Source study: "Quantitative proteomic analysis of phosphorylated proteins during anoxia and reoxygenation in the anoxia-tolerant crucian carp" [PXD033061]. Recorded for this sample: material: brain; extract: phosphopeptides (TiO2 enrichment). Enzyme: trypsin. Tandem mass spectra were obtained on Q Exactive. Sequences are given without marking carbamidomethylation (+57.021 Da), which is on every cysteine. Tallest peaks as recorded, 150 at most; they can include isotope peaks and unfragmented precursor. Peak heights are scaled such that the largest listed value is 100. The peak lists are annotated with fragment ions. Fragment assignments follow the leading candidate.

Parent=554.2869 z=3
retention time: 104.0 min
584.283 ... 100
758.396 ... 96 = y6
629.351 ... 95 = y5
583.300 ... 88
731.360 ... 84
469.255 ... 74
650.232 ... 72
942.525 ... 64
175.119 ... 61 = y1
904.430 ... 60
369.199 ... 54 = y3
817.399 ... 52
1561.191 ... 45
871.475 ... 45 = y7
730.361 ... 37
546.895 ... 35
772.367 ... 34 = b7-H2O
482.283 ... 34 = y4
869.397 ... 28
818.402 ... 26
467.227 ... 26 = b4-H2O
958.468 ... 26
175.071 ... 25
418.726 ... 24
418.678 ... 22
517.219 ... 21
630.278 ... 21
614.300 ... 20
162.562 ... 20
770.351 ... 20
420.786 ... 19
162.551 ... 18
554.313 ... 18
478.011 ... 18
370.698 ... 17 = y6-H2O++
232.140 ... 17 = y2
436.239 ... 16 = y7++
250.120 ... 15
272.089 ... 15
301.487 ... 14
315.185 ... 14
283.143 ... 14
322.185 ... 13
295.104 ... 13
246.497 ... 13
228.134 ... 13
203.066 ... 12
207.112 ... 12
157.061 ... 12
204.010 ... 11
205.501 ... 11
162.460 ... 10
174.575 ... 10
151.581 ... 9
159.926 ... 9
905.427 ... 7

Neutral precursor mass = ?
Result 1659.839 Da; calc: (m/z − 1.00728) × 3.

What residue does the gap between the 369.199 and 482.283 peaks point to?
The peaks are 113.084 apart, matching leucine or isoleucine (L/I) with residue mass 113.084.

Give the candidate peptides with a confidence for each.
QELNYAALEFLHGR (confidence 0.99)

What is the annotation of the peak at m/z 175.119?
m/z 175.119 is labelled y1, which refers to the last residue (R), charge 1+.